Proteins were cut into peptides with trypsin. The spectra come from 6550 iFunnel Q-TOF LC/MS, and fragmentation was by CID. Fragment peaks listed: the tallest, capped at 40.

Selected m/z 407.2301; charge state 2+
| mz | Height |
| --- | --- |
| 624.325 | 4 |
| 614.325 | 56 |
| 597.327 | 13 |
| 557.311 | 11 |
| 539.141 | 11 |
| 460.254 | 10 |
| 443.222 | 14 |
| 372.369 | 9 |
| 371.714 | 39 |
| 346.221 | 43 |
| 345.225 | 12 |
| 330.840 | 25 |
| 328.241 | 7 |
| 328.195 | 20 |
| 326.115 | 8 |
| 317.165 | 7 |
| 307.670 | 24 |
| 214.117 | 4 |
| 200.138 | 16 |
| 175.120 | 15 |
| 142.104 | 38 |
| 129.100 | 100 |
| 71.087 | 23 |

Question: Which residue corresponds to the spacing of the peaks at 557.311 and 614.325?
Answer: The gap amounts to 57.014; the matching residue is glycine (G) at residue mass 57.021.

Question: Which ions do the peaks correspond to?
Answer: 614.325 = y6; 371.714 = y7++; 307.670 = y6++; 328.195 = y3-NH3; 200.138 = b2; 175.120 = y1; 443.222 = y4-NH3; 345.225 = y3; 557.311 = y5; 460.254 = y4

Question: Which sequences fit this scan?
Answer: AKGPN(deam)GLR - 99%

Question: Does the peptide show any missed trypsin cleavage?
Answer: 1 missed, following K2.

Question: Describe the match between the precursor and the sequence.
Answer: Error -5.9 ppm vs. calculated m/z 407.2325.